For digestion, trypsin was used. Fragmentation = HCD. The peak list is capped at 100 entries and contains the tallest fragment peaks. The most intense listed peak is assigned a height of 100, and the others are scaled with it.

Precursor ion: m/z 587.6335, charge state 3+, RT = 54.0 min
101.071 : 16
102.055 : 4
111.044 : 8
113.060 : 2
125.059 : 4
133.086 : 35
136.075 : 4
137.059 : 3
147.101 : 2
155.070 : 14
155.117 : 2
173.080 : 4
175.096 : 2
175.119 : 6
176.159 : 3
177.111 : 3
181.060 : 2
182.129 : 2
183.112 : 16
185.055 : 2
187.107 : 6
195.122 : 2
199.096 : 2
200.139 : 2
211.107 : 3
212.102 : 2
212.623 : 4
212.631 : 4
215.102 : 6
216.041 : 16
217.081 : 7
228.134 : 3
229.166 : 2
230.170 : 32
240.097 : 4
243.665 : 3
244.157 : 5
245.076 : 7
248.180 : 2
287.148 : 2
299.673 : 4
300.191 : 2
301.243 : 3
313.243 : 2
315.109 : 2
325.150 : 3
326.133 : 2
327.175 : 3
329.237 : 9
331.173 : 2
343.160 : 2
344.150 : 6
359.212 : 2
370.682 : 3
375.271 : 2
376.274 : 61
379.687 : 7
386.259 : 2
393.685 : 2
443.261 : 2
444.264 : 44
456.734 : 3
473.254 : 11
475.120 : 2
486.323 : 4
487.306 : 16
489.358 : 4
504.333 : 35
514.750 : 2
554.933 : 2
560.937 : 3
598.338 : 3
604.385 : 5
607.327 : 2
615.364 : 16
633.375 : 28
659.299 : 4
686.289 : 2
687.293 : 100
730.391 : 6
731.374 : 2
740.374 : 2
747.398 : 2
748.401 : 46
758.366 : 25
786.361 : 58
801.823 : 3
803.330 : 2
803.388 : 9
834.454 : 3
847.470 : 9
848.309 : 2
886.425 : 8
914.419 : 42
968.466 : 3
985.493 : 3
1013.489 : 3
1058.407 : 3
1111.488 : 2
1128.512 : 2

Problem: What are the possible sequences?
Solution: [TMT6plex]-VDY[Phospho]VQVDEQK[TMT6plex] (prob. 0.99)

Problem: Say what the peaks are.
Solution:
y_1: 376.274
y_2: 504.333
y_3: 633.375
y_4: 748.401
y_5: 847.470
b_1: 329.237
b_2: 444.264
b_3: 687.293
b_4: 786.361
b_5: 914.419
b_6: 1013.489
b_7: 1128.512
y_2-H2O: 486.323
y_2-NH3: 487.306
y_2-NH3²⁺: 244.157
y_3-H2O: 615.364
y_4-H2O: 730.391
y_4-NH3: 731.374
b_7-NH3: 1111.488
a_1: 301.243
a_3: 659.299
a_4: 758.366
a_5: 886.425
a_6: 985.493
int(VD-CO): 187.107
int(VQ-CO): 200.139
int(VD): 215.102
int(DE-CO): 217.081
int(VQ): 228.134
int(DE): 245.076
int(QVD): 343.160
imm. Q: 101.071
imm. E: 102.055
imm. Y: 136.075
imm. Y(ph): 216.041
whole tag: 230.170

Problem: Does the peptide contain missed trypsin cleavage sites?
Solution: No site was missed.

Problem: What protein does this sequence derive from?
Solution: GRB2-associated-binding protein 3 (GAB3, Q8WWW8), residues 558 to 567.